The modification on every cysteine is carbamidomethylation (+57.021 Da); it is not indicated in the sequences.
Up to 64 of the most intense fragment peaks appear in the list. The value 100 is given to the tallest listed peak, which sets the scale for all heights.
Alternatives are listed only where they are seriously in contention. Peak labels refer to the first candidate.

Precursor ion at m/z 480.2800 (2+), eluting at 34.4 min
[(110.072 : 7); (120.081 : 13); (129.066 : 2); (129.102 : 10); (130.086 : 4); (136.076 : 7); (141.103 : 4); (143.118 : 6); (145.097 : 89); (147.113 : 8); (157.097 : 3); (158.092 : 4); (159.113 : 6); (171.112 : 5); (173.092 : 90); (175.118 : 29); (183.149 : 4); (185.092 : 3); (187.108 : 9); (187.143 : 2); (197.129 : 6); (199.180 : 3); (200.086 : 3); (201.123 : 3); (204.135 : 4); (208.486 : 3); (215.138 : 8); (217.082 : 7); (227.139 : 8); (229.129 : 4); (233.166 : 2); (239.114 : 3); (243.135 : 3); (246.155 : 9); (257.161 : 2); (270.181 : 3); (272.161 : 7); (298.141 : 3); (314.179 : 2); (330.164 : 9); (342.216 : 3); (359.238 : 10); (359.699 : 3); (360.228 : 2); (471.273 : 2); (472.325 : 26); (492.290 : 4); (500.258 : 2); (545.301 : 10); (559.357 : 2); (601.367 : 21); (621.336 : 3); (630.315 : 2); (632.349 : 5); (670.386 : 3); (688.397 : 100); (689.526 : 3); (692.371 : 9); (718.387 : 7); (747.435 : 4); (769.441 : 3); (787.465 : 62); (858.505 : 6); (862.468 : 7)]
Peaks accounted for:
175.118 → y1+ +R
246.155 → y2+ +A
359.238 → y3+ +L
472.325 → y4+ +L
601.367 → y5+ +E
688.397 → y6+ +S
787.465 → y7+ +V
858.505 → y8+ +A
173.092 → b2+ +TA
272.161 → b3+ +V
158.092 → y1-NH3+
229.129 → y2-NH3+
342.216 → y3-NH3+
670.386 → y6-H2O+
145.097 → a2+
471.273 → prec-H2O++
143.118 → AV-CO internal
159.113 → VS-CO internal
171.112 → AV internal
187.108 → VS internal
215.138 → EL-CO internal
217.082 → SE internal
243.135 → EL internal
330.164 → SEL internal
Interpretation: TAVSELLAR
Confidence in the match: 99%
Modifications: none; Elemental formula: C41H74N12O14; Intensity explained: 74%; Bonds covered: 8 of 8; Observed mass: 958.545 Da; Order not shown by the fragments: none

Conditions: Protease used: trypsin. Instrument: Q Exactive (fragmentation by HCD).